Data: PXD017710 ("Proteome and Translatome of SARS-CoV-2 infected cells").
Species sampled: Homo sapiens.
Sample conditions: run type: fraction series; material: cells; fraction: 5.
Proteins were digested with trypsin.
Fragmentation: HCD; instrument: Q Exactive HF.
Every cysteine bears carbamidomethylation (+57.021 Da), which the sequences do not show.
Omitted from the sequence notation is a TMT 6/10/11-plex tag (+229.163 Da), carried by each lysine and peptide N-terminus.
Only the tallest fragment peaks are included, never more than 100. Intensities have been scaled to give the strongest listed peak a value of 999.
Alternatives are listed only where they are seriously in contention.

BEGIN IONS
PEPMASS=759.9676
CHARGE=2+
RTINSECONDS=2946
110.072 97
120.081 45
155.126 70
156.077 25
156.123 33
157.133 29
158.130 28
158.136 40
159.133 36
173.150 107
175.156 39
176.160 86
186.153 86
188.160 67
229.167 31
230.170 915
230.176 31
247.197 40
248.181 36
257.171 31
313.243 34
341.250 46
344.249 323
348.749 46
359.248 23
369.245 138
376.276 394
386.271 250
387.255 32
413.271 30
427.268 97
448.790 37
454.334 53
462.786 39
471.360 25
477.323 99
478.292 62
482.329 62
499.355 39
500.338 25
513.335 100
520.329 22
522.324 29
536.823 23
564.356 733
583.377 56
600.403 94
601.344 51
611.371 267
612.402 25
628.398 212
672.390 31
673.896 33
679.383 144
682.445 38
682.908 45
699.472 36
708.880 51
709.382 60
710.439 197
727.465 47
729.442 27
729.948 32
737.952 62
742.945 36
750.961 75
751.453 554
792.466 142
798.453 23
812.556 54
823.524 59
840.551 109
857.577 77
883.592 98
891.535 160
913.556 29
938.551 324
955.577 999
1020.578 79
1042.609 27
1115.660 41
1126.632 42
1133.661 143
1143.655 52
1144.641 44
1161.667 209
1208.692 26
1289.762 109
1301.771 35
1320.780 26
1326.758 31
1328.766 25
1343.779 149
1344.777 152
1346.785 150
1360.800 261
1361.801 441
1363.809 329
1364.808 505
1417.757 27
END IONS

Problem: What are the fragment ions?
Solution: 376.276 y(1), 477.323 y(2), 564.356 y(3), 679.383 y(4), 792.466 y(5), 891.535 y(6), 1020.578 y(7), 1133.661 y(8), 386.271 b(1), 499.355 b(2), 628.398 b(3), 727.465 b(4), 840.551 b(5), 955.577 b(6), 478.292 b(6)(2+), 1042.609 b(7), 1143.655 b(8), 359.248 y(1)-NH3, 1115.660 y(8)-H2O, 482.329 b(2)-NH3, 611.371 b(3)-NH3, 710.439 b(4)-NH3, 823.524 b(5)-NH3, 938.551 b(6)-NH3, 1126.632 b(8)-NH3, 471.360 a(2), 600.403 a(3), 699.472 a(4), 812.556 a(5), 750.961 p-H2O(2+), 751.453 p-NH3(2+), 230.170 intact tag

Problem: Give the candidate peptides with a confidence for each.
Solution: RLEVLDSTK (prob. 99%)

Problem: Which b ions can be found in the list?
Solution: b1, b2, b3, b4, b5, b6, b7 and b8.